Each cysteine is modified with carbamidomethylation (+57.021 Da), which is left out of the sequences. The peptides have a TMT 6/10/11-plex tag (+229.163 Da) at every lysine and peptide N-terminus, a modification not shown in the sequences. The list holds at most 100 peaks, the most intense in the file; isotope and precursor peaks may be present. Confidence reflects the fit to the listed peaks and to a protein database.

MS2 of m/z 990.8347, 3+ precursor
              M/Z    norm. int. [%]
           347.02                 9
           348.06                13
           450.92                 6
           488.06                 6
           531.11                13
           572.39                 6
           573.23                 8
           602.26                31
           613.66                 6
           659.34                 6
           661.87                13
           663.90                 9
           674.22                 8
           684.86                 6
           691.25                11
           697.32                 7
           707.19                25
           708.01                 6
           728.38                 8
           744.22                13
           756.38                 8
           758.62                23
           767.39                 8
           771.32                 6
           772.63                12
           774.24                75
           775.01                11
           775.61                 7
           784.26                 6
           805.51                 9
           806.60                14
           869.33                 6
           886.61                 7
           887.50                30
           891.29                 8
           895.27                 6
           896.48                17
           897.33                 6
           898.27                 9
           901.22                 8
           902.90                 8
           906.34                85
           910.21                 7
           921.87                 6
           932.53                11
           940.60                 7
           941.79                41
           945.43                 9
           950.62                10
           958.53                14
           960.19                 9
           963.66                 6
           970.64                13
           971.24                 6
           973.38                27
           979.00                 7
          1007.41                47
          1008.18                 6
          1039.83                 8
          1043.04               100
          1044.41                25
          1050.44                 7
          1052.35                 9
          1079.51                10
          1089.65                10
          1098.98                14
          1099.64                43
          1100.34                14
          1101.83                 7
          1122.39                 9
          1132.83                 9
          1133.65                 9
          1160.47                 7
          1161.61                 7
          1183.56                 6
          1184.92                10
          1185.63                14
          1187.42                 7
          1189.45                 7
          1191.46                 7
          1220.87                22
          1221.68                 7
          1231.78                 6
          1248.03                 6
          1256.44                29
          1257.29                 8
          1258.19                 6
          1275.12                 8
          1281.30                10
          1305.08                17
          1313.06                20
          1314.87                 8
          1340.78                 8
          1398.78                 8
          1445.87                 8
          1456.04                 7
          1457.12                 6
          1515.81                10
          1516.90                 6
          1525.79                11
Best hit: GFGYIEFPTVEAAQAAMALN(deam)GAAIDGR [0.98]
Modifications: deamidation on N20; Monoisotopic mass: 2969.4796 Da; Precursor mass error: +0.9 ppm; Explained intensity: 41%; Protein: Nucleolin S homeolog (PAPYR_8034, A0ABQ8UBH7); Residues: 399-425; Species: Paratrimastix pyriformis
Peak assignments:
| m/z | ion |
|---|---|
| 347.02 | y3+ |
| 531.11 | y5+ |
| 602.26 | y6+ |
| 659.34 | y7+ |
| 756.38 | y8-H2O+ |
| 767.39 | b5+ |
| 774.24 | y8+ |
| 806.60 | b13++ |
| 869.33 | y9-H2O+ |
| 887.50 | y9+ |
| 896.48 | b6+ |
| 897.33 | b6+ M+1 |
| 906.34 | b15++ |
| 932.53 | b16-H2O++ |
| 941.79 | b16++ |
| 958.53 | y10+ |
| 1007.41 | b17++ |
| 1089.65 | y11+ |
| 1098.98 | b19++ |
| 1160.47 | y12+ |
| 1161.61 | y12+ M+1 |
| 1184.92 | b21++ |
| 1220.87 | b22++ |
| 1256.44 | b23++ |
| 1313.06 | b24++ |
| 1340.78 | b10+ |
| 1398.78 | b26++ |

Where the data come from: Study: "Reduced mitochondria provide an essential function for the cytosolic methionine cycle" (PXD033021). This one is from Paratrimastix pyriformis. Recorded for this sample: material: cells; tmt channels: differential centrifugation subcellular fractions (LOPIT). The proteins had been digested by trypsin. Instrument used: Orbitrap Fusion. Fragmentation used: CID. Fragment tolerance: 0.5 m/z.